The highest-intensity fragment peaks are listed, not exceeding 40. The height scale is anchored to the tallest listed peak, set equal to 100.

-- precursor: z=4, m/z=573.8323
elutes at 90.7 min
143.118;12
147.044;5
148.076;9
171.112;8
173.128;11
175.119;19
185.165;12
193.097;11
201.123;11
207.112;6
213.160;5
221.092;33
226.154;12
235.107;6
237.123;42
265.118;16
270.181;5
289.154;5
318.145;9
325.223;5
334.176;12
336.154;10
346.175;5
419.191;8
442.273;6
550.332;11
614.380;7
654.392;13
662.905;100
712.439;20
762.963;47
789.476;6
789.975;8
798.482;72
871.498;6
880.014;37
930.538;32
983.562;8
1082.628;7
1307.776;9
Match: YGLVTYATVPKVLIRVSQER (0.99)
Chemical formula: C105H174N28O29; Precursor mass error: -0.0 ppm; Matched intensity: 95%; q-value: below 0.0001; Precursor neutral mass: 2291.300 Da
Matched peaks:
m/z 143.118: int. GL-CO
m/z 171.112: int. GL
m/z 173.128: int. VT-CO
m/z 175.119: y1
m/z 185.165: int. LV-CO
m/z 193.097: a2
m/z 201.123: int. VT
m/z 207.112: int. YA-CO
m/z 213.160: int. LV
m/z 221.092: b2
m/z 226.154: int. PK
m/z 235.107: int. YA
m/z 237.123: int. TY-CO
m/z 265.118: int. TY
m/z 270.181: int. GLV
m/z 318.145: int. TYA-H2O
m/z 325.223: int. VPK
m/z 334.176: b3
m/z 336.154: int. TYA
m/z 442.273: y11³⁺
m/z 550.332: y9²⁺
m/z 614.380: y10²⁺
m/z 654.392: y11-NH3²⁺
m/z 662.905: y11²⁺
m/z 712.439: y12²⁺
m/z 762.963: y13²⁺
m/z 789.476: y14-H2O²⁺
m/z 789.975: y14-NH3²⁺
m/z 798.482: y14²⁺
m/z 871.498: y15-NH3²⁺
m/z 880.014: y15²⁺
m/z 930.538: y16²⁺
m/z 983.562: y8-NH3
m/z 1082.628: y9-NH3
m/z 1307.776: y11-NH3

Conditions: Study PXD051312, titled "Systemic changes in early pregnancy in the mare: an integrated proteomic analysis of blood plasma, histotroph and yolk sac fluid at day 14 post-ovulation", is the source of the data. The sample material stems from Equus caballus. Protein cleavage by trypsin. Fragment ions were generated by HCD.